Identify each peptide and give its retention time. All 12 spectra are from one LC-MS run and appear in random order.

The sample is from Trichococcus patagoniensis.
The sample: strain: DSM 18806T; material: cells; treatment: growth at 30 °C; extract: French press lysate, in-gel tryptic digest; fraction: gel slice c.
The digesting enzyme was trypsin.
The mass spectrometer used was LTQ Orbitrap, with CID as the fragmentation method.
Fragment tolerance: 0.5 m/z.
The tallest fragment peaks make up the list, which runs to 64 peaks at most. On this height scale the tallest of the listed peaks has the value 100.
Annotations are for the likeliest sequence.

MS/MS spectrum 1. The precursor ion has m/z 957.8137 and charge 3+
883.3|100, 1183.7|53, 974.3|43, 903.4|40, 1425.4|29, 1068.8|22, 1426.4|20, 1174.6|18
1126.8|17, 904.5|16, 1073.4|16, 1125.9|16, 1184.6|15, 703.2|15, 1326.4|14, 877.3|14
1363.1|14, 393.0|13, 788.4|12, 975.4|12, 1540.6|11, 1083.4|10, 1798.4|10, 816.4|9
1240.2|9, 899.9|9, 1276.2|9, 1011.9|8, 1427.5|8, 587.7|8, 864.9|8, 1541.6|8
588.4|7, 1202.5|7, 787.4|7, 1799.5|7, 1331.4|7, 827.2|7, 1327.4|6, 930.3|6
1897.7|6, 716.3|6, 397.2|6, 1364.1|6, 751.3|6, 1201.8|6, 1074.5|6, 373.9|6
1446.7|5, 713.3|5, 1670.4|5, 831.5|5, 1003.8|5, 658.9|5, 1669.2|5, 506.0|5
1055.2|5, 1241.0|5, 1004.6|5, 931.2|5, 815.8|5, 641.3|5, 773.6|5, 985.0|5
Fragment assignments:
ion	m/z
b4	393.0
b5	506.0
y6	703.2
b13(2+)	713.3
y7	816.4
y24(3+)	883.3
b16(2+)	899.9
y8	903.4
y8 13C	904.5
y17(2+)	930.3
y9	974.3
y9 13C	975.4
b18(2+)	985.0
y18(2+)	1003.8
y19(2+)	1068.8
y10	1073.4
y10 13C	1074.5
b10	1083.4
y20(2+)	1125.9
y21-18(2+)	1174.6
y21(2+)	1183.7
y11	1202.5
y22(2+)	1240.2
b12	1326.4
y12	1331.4
b25(2+)	1363.1
b13	1425.4
b13 13C	1426.4
y13	1446.7
b14	1540.6
b14 13C	1541.6
b17	1897.7
Proposed peptide: [Gln->pyro-Glu]-QLPALDDEFAKDVDEEVASLDELKAK [confident]
Recorded at 56.8 min

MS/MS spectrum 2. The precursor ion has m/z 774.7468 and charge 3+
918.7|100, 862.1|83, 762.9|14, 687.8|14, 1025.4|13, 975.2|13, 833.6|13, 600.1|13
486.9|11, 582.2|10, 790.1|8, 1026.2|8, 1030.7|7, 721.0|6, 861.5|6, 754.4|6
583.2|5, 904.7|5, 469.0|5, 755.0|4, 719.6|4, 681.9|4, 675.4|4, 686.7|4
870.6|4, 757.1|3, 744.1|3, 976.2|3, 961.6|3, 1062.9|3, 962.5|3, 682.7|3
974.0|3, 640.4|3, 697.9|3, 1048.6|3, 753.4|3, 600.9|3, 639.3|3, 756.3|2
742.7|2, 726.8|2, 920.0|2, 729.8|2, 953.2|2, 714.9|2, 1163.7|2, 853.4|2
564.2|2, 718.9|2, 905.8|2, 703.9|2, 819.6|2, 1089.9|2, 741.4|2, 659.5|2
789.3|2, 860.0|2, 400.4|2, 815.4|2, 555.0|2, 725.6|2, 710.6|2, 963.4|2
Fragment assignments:
ion	m/z
b6-18 or y11(2+)	582.2
b14-18(2+) or b6	600.1
b7-18	639.3
b7-17	640.4
y13(2+)	675.4
b16(2+)	714.9
y15(2+)	754.4
b17-18(2+)	762.9
y16(2+)	790.1
y17(2+)	833.6
y18(2+)	862.1
y19(2+)	918.7
y20(2+)	975.2
y21(2+)	1025.4
Proposed peptide: SGQTLLGSAASGEGLVNVYRGTGK [confident]
Recorded at 35.2 min

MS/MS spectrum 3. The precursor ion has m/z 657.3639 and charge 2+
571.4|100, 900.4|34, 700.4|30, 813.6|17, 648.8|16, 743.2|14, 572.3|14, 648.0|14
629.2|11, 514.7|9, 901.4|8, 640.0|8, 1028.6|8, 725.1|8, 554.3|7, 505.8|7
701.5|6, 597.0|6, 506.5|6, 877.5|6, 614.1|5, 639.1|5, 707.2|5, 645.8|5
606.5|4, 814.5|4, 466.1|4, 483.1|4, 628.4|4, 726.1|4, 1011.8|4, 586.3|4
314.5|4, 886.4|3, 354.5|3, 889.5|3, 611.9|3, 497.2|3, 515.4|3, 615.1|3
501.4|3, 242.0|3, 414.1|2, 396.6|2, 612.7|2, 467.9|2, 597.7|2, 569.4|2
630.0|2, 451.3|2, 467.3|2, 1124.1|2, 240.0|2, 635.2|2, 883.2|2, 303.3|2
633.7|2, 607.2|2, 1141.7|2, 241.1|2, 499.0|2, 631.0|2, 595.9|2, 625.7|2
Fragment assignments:
ion	m/z
y2	303.3
b4	414.1
b5-18	483.1
b5	501.4
y9(2+)	514.7
y5-17	554.3
y5	571.4
y5 13C	572.3
prec-18(2+)	648.0
y6	700.4
y6 13C	701.5
b7	743.2
y7	813.6
y7 13C	814.5
y8	900.4
y8 13C	901.4
y9	1028.6
y10	1141.7
Proposed peptide: TAIQSLEPGNKR [confident]
Recorded at 18.2 min

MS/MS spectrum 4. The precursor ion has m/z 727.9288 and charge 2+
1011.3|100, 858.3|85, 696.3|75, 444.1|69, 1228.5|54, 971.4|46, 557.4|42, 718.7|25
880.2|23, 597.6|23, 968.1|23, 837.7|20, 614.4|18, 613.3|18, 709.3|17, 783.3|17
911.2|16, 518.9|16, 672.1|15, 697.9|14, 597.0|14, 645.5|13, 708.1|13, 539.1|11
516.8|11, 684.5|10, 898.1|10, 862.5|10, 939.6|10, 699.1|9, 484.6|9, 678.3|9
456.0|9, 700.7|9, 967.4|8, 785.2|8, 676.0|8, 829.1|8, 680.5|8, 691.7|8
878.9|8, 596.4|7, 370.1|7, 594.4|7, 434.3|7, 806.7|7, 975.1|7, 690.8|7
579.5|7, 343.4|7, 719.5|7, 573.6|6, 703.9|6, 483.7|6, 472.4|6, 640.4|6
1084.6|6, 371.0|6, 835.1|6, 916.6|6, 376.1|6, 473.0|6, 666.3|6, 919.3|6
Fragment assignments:
ion	m/z
y4	444.1
a5	456.0
y5-18	539.1
y5	557.4
y6	672.1
prec-18(2+)	718.7
b8	783.3
y8	858.3
b9-18	880.2
y9	971.4
b10	1011.3
y10	1084.6
y12	1228.5
Proposed peptide: LISGILEGDLPSLK [confident]
Recorded at 44.1 min

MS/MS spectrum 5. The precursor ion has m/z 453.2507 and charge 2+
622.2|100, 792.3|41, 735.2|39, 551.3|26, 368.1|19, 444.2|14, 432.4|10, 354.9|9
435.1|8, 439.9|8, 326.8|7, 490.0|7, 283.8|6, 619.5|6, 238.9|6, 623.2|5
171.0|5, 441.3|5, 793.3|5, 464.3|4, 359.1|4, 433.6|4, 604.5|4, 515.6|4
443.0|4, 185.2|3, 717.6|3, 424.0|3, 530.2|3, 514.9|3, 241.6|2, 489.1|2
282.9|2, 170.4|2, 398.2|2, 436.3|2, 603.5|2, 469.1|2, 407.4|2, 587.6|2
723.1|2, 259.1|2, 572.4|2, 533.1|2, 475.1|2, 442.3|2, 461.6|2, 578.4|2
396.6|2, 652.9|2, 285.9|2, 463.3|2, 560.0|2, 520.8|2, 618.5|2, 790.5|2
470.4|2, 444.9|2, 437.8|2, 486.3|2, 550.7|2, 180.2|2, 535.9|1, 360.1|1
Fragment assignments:
ion	m/z
b2	171.0
b4	354.9
y7(2+)	368.1
b5-18	424.0
prec-18(2+)	444.2
y4	464.3
y5	551.3
y6	622.2
y6 13C	623.2
y7	735.2
y8	792.3
y8 13C	793.3
Proposed peptide: IGIASSTEK [confident]
Recorded at 13.9 min

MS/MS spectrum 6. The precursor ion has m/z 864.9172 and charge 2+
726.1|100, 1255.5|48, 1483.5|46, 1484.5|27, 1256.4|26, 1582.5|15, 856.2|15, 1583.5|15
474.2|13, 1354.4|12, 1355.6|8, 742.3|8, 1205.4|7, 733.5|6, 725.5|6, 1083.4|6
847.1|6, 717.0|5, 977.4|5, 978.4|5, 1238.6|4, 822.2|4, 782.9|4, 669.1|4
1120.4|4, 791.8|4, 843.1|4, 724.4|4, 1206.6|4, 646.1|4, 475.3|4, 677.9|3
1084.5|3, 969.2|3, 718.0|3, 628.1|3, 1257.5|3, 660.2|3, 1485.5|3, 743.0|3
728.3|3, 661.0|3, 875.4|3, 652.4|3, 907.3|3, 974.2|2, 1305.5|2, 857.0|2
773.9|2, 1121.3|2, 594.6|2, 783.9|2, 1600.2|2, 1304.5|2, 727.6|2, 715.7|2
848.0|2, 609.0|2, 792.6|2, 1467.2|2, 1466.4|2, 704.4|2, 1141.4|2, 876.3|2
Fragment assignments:
ion	m/z
y4	474.2
y4 13C	475.3
b5	609.0
y6	646.1
y13(2+)	726.1
y7-18	742.3
b7	822.2
y8	907.3
b8	969.2
b9	1083.4
b9 13C	1084.5
y10	1120.4
y10 13C	1121.3
b11	1255.5
b11 13C	1256.4
b12	1354.4
b13-17	1466.4
b13	1483.5
b13 13C	1484.5
b14	1582.5
b14 13C	1583.5
Proposed peptide: YDTTQGRFNGDVEVK [confident]
Recorded at 19.7 min

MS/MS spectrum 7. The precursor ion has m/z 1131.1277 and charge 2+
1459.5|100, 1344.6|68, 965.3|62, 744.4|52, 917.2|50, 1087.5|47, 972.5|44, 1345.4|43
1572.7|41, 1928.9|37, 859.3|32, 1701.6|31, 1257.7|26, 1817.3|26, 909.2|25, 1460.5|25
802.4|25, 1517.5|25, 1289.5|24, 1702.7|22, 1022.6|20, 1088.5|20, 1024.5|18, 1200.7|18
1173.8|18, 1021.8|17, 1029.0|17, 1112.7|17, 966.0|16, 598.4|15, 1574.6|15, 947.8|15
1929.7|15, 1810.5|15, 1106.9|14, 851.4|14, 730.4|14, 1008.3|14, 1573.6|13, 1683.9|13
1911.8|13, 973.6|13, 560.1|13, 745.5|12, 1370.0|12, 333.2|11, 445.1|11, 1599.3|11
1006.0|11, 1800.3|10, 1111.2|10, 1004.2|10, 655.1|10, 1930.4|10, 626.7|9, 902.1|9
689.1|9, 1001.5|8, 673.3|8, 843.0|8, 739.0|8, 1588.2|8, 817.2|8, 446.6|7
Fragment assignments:
ion	m/z
y3	333.2
b4	445.1
b5 or y5	560.1
y6	673.3
b6	689.1
y14(2+)	730.4
y7	744.4
y7 13C	745.5
b7	802.4
y16(2+)	851.4
y8	859.3
y17(2+)	909.2
b8	917.2
y18(2+) or b18(2+)	965.3
y9	972.5
y9 13C	973.6
b9	1004.2
y19(2+)	1021.8
y10	1087.5
y10 13C	1088.5
y11	1200.7
y12	1257.7
b12	1289.5
y13	1344.6
y13 13C	1345.4
y14	1459.5
y14 13C	1460.5
b14	1517.5
y15	1572.7
y15 13C	1573.6
y16 or b16	1701.6
b18-17 or y18-18	1911.8
b18	1928.9
Proposed peptide: FAILDEIDSGLDIDALKVVSK [confident]
Recorded at 55.6 min

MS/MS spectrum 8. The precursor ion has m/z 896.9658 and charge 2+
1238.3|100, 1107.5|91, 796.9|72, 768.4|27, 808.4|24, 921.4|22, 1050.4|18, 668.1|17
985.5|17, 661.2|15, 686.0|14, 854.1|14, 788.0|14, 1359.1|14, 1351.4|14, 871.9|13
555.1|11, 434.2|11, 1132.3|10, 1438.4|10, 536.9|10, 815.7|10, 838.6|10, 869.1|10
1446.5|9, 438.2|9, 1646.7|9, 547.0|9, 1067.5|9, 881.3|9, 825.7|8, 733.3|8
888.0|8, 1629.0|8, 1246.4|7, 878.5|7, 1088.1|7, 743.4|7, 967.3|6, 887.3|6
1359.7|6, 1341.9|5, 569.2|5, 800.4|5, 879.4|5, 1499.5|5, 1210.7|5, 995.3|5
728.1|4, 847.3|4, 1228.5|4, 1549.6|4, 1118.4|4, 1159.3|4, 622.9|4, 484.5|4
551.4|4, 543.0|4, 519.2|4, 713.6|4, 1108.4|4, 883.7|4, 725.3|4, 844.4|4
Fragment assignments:
ion	m/z
y4	434.2
y5	547.0
b6	555.1
y6	661.2
b7-18	668.1
b7	686.0
b8-18	725.3
b8	743.4
y14(2+)	768.4
y15(2+)	796.9
y7	808.4
y16(2+)	847.3
b9-18	854.1
prec-18(2+)	888.0
y8	921.4
b10-18	967.3
b10	985.5
y9	1050.4
y10	1107.5
y10 13C	1108.4
b11	1132.3
b12-18	1228.5
y11	1238.3
b12	1246.4
y12	1351.4
b13	1359.7
y13	1438.4
b14	1446.5
b15-18	1499.5
b16	1646.7
Proposed peptide: VTGPSLMGEIFNISAEK [confident]
Recorded at 51.5 min

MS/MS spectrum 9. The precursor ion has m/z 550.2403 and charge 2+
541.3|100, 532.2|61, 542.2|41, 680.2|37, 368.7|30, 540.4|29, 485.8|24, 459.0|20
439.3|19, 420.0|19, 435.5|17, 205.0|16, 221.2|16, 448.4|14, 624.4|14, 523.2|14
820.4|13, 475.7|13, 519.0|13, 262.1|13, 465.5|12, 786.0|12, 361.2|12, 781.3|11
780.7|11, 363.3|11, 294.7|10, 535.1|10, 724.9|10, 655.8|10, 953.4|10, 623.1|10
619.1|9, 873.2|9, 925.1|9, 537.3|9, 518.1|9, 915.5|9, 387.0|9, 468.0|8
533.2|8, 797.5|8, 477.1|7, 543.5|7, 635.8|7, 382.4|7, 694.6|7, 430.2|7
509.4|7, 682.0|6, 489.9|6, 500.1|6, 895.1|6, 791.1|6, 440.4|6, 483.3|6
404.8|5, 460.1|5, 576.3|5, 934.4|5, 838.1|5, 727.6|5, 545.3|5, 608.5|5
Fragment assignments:
ion	m/z
b2	205.0
y2	262.1
y3	361.2
b4	420.0
y8(2+)	448.4
b5	477.1
prec-18(2+)	541.3
y5	623.1
y6	680.2
y7	781.3
b8-18	820.4
y9-18	934.4
Proposed peptide: FGNTGM[Oxidation]DVSR [fairly confident]
Recorded at 11.9 min

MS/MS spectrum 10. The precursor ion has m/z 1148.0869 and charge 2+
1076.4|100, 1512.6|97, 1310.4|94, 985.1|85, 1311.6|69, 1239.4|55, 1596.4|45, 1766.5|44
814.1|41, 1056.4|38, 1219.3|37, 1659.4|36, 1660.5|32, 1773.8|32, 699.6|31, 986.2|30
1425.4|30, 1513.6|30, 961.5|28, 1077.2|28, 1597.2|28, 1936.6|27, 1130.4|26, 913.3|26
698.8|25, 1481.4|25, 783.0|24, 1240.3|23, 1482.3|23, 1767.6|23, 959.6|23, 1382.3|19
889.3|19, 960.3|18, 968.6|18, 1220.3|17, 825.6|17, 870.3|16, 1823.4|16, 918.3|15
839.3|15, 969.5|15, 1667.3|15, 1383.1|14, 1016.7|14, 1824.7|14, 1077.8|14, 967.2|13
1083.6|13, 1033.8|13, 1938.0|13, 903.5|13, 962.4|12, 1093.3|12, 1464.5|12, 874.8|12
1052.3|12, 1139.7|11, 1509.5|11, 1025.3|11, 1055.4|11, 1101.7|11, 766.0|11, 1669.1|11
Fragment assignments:
ion	m/z
b6-17	766.0
b6	783.0
y8	814.1
b7	870.3
y9	913.3
b8-18	967.2
b8	985.1
b8 13C	986.2
b18(2+)	1025.3
b9	1056.4
y10	1076.4
b10	1219.3
b10 13C	1220.3
y11	1239.4
y11 13C	1240.3
y12	1310.4
y12 13C	1311.6
b11	1382.3
y13	1425.4
b12-17	1464.5
b12	1481.4
b12 13C	1482.3
y14	1512.6
y14 13C	1513.6
b13	1596.4
b13 13C	1597.2
y15	1659.4
y15 13C	1660.5
b14	1667.3
b15	1766.5
b15 13C	1767.6
y16	1773.8
b16	1823.4
y17 or b17	1936.6
Proposed peptide: KETYNFSDAYYVDAVGLLVK [confident]
Recorded at 48.9 min

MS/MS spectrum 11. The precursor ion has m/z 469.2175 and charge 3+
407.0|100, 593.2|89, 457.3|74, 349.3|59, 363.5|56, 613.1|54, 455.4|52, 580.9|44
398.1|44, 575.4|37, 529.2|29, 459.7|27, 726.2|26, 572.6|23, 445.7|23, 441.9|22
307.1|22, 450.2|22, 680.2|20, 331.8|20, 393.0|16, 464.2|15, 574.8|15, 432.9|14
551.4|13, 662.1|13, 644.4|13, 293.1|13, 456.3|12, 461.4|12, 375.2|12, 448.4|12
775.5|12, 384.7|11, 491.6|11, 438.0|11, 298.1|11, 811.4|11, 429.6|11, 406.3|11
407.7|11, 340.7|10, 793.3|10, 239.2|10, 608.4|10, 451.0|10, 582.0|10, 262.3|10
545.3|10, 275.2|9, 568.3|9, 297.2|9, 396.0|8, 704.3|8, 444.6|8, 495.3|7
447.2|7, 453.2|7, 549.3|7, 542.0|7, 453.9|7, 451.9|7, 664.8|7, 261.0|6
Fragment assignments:
ion	m/z
b6(2+)	307.1
y6(2+)	340.7
y3	349.3
b7(2+)	363.5
b8(2+)	407.0
y4-17	447.2
y4	464.2
b10(2+)	529.2
b11(2+)	572.6
y5	593.2
b6	613.1
y6	680.2
b7	726.2
y7	793.3
Proposed peptide: THGGIM[Oxidation]LSEDSSR [confident]
Recorded at 15.4 min

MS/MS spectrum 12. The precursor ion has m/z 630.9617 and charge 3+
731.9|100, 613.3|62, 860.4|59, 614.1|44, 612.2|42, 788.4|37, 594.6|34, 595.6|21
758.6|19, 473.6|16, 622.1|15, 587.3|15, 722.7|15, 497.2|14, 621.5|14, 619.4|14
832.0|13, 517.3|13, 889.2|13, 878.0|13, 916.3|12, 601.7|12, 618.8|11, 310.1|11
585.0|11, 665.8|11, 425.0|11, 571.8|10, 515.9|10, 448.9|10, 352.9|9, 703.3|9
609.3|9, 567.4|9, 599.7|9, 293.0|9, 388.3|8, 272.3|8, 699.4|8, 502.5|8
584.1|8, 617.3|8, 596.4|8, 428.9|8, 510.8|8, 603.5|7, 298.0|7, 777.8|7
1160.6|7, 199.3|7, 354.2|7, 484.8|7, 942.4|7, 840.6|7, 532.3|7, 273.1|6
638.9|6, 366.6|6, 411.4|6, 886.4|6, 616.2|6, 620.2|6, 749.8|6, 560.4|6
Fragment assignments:
ion	m/z
b4-18	298.0
b11(2+) or y7(2+)	473.6
y11(2+)	638.9
y12(2+)	703.3
y13(2+)	731.9
y14(2+)	788.4
y15(2+)	832.0
y16(2+)	860.4
y17(2+)	889.2
Proposed peptide: NGGSLGESGSVSYMFDRK [confident]
Recorded at 29.4 min